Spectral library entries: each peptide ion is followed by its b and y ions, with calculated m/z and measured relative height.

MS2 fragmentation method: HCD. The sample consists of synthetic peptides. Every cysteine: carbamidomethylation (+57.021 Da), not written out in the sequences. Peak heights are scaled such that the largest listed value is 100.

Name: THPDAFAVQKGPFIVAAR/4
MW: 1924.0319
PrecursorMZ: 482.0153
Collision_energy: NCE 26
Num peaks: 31
175.119 13 y1
208.634 18 y4^2
239.114 39 b2
246.156 14 y2
265.176 2 y5^2
317.193 78 y3
370.672 7 b7^2
384.865 1 b11^3
387.237 2 y7^2
395.908 3 y11^3
416.262 100 y4
451.194 4 b4
479.795 14 y9^2
522.231 46 b5
529.346 18 y5
543.825 16 y10^2
562.982 4 y16^3
576.793 18 b11^2
593.359 33 y11^2
628.877 39 y12^2
669.299 35 b6
676.414 4 y6
698.854 44 b13^2
702.411 10 y13^2
740.336 36 b7
755.396 20 b14^2
773.467 6 y7
830.488 23 y8
839.405 15 b8
958.583 7 y9
967.463 17 b9

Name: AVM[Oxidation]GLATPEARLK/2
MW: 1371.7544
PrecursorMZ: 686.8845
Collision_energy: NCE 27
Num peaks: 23
147.113 5 y1
171.113 11 b2
260.197 4 y2
318.148 38 b3
375.170 26 b4
416.298 4 y3
487.335 12 y4
488.254 33 b5
528.314 3 y10^2
559.291 24 b6
601.832 92 y11^2
613.832 2 b12^2
651.366 7 y12^2
660.339 18 b7
713.430 91 y6
814.478 68 y7
885.515 100 y8
957.471 2 b10
998.599 9 y9
1055.621 54 y10
1113.572 2 b11
1202.656 10 y11
1226.656 4 b12

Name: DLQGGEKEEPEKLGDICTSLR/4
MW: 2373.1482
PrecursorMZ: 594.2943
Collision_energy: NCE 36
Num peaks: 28
175.119 26 y1
229.118 38 b2
288.203 10 y2
318.660 5 y5^2
357.177 7 b3
375.235 31 y3
476.283 71 y4
581.816 19 y10^2
592.305 5 y15^3
636.313 71 y5
646.337 5 y11^2
673.333 10 y18^3
694.864 26 y12^2
727.362 2 b13^2
728.357 2 b7
749.397 48 y6
755.873 2 b14^2
759.385 5 y13^2
813.386 5 b15^2
823.906 7 y14^2
857.400 10 b8
864.424 21 y7
887.954 5 y15^2
921.446 100 y8
986.443 7 b9
1034.530 48 y9
1162.625 7 y10
1388.720 2 y12

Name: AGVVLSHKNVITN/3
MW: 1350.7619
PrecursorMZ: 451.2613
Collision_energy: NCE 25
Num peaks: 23
129.066 28 b2
133.061 56 y1
228.134 28 b3
234.108 70 y2
327.203 8 b4
347.193 6 y3
396.740 2 b8^2
413.233 6 y7^2
453.761 5 b9^2
456.749 18 y8^2
503.296 12 b10^2
513.291 44 y9^2
559.838 7 b11^2
562.825 100 y10^2
610.362 5 b12^2
612.359 44 y11^2
640.870 93 y12^2
688.399 4 y6
792.473 7 b8
825.458 4 y7
912.490 8 y8
1005.584 2 b10
1025.574 4 y9

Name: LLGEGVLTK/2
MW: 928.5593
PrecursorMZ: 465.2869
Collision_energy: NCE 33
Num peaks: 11
147.113 8 y1
227.175 15 b2
248.160 19 y2
284.197 3 b3
361.245 25 y3
460.313 3 y4
517.334 17 y5
569.329 1 b6
646.377 6 y6
703.398 100 y7
816.483 26 y8

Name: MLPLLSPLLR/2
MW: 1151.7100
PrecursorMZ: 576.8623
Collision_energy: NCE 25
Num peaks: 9
245.132 6 b2
454.800 100 y8^2
498.340 4 y4
511.342 2 y9^2
568.353 1 b5
585.372 9 y5
698.456 13 y6
811.540 3 y7
908.593 20 y8

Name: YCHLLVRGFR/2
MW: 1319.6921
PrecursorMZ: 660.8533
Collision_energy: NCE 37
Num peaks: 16
175.119 85 y1
322.187 4 y2
324.101 13 b2
379.209 37 y3
430.777 7 y7^2
461.160 100 b3
499.306 70 y8^2
535.310 7 y4
574.244 31 b4
579.322 39 y9^2
634.378 9 y5
687.328 11 b5
747.462 24 y6
860.547 21 y7
997.605 13 y8
1146.588 10 b9

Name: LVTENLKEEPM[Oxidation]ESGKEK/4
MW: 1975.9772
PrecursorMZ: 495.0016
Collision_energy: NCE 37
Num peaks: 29
147.113 40 y1
213.160 61 b2
274.656 7 y5^2
276.155 34 y2
314.207 4 b3
404.250 12 y3
412.695 5 y7^2
461.221 59 y8^2
461.272 36 y4
528.782 5 b9^2
548.304 100 y5
557.293 6 b5
567.950 11 b15^3
588.949 5 y15^3
590.264 6 y10^2
654.311 47 y11^2
677.346 86 y6
710.853 22 y12^2
715.348 22 b12^2
758.864 9 b13^2
767.875 39 y13^2
824.382 29 y7
832.396 18 y14^2
851.422 11 b15^2
882.920 14 y15^2
921.435 60 y8
1050.477 18 y9
1179.520 29 y10
1307.615 11 y11

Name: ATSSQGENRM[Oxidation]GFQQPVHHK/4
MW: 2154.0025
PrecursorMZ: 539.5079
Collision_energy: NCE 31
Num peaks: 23
147.113 11 y1
173.092 43 b2
284.172 26 y2
309.180 15 y5^2
421.231 19 y3
475.215 2 b5
520.299 5 y4
539.283 23 y9^2
560.939 12 y14^3
568.243 2 b11^2
603.625 11 y15^3
617.352 100 y5
632.636 15 y16^3
641.778 2 b12^2
661.646 20 y17^3
695.329 4 y18^3
745.410 4 y6
747.873 10 y12^2
812.394 9 y13^2
840.905 54 y14^2
873.469 12 y7
904.934 10 y15^2
948.450 5 y16^2

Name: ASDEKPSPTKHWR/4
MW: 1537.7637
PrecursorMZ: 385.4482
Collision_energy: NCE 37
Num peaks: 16
159.076 12 b2
175.119 44 y1
249.632 31 y3^2
361.198 55 y2
364.204 9 y5^2
412.730 64 y6^2
456.246 24 y7^2
498.257 100 y3
504.772 12 y8^2
568.820 5 y9^2
626.352 43 y4
633.341 2 y10^2
727.400 43 y5
824.453 61 y6
911.485 26 y7
1008.537 23 y8

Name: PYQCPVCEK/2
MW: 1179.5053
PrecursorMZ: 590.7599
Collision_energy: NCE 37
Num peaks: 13
147.113 15 y1
261.123 39 b2
276.155 8 y2
316.657 5 y5^2
389.182 24 b3
436.186 80 y3
535.254 14 y4
549.213 16 b4
632.307 100 y5
745.334 2 b6
792.338 41 y6
920.396 10 y7
1083.460 19 y8

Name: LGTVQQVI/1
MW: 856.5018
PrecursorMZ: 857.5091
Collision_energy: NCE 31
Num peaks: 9
132.102 27 y1
231.170 37 y2
272.160 100 b3
359.229 20 y3
371.229 65 b4
487.287 34 y4
499.287 77 b5
627.346 93 b6
726.414 68 b7

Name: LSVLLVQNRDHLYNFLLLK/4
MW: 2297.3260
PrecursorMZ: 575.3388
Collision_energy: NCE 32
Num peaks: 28
147.113 26 y1
201.123 38 b2
260.197 22 y2
300.192 30 b3
373.281 11 y3
413.276 7 b4
486.365 6 y4
580.845 9 y9^2
591.665 17 y14^3
629.360 44 y15^3
633.433 5 y5
638.362 11 b11^2
667.054 70 y16^3
694.904 4 b12^2
700.077 27 y17^3
716.409 5 y11^2
729.088 38 y18^3
747.476 15 y6
773.430 15 y12^2
833.457 6 b14^2
837.460 59 y13^2
886.994 100 y14^2
906.991 13 b15^2
910.540 33 y7
943.536 91 y15^2
963.533 11 b16^2
1000.078 54 y16^2
1023.631 10 b9